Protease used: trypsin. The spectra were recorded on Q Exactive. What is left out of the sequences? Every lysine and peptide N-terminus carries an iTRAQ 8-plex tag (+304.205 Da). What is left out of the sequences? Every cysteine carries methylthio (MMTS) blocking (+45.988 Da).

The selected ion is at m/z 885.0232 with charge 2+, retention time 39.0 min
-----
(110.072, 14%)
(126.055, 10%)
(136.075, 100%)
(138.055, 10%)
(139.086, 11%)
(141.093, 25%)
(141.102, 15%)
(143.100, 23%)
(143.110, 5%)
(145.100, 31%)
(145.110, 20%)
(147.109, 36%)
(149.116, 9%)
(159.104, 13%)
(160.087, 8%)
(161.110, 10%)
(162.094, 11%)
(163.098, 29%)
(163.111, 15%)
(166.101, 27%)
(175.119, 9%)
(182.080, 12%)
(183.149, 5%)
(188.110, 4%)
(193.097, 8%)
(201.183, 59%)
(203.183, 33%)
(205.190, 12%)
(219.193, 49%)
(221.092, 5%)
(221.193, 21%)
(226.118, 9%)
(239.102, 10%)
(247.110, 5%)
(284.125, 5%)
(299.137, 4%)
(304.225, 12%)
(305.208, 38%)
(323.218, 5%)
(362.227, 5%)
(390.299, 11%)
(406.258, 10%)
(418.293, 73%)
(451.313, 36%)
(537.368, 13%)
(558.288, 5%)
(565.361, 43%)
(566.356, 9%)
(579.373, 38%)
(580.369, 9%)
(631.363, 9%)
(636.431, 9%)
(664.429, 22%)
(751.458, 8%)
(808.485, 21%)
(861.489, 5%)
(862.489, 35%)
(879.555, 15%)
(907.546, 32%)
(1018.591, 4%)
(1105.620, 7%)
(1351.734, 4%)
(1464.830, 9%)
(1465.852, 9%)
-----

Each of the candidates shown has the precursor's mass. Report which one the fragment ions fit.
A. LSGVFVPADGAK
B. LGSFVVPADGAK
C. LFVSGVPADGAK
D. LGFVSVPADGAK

C, namely LFVSGVPADGAK. Matching the b and y ions to the spectrum gives 7 for A, 7 for B, 12 for C and 7 for D.

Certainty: 0.99
Ion assignments:
tag ion	305.208
a1	390.299
b1	418.293
y1	451.313
a2	537.368
b2	565.361
y3	579.373
a3	636.431
b3	664.429
b4	751.458
b5	808.485
y6	862.489
a6	879.555
b6	907.546
y8	1018.591
y9	1105.620
y11	1351.734